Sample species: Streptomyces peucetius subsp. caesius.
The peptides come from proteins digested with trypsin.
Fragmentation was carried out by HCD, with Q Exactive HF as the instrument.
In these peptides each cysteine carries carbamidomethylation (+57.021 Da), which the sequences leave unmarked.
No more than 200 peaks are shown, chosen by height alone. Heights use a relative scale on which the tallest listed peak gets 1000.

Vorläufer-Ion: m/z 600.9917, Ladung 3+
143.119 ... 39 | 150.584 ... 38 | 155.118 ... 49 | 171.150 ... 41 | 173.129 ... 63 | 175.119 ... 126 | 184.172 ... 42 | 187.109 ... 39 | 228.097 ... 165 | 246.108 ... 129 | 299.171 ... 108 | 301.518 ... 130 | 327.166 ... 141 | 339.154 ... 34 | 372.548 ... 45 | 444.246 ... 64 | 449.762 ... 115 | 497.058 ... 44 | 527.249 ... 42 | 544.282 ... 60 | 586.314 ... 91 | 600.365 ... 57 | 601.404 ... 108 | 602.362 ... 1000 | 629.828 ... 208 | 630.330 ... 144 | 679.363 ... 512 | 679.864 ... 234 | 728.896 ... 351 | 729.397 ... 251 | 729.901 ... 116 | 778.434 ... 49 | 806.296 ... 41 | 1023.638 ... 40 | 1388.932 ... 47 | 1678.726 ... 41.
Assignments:
| m/z | ion |
|---|---|
| 175.12 | y(1)+ +R |
| 544.28 | y(5)+ |
| 449.76 | y(8)++ +VVR |
| 586.31 | y(11)++ +GTD |
| 629.83 | y(12)++ +S |
| 679.36 | y(13)++ +V |
| 728.90 | y(14)++ +V |
| 778.43 | y(15)++ +V |
| 246.11 | b(3)+ +SGT |
| 444.25 | b(5)+ +VV |
| 228.10 | b(3)-H2O+ |
| 327.17 | b(4)-H2O+ |
| 187.11 | internal VS |
| 630.33 | y(12)++ iso1 |
| 679.86 | y(13)++ iso1 |
| 729.40 | y(14)++ iso1 |
| 729.90 | y(14)++ iso2 |
Sequence: SGTVVVSGTDVVRPSGQR
Estimated probability: 0.90
Modified residues: none | Formula: C74H129N25O27 | Calculated monoisotopic mass: 1799.9490 Da | Precursor mass error: +2.4 ppm | Intensity explained: 58% | Backbone bonds with an ion: 8 of 17 | Observed mass: 1799.953 Da | Residues the ladder does not order: S1-T3, G8-D10, V11-R13, P14-Q17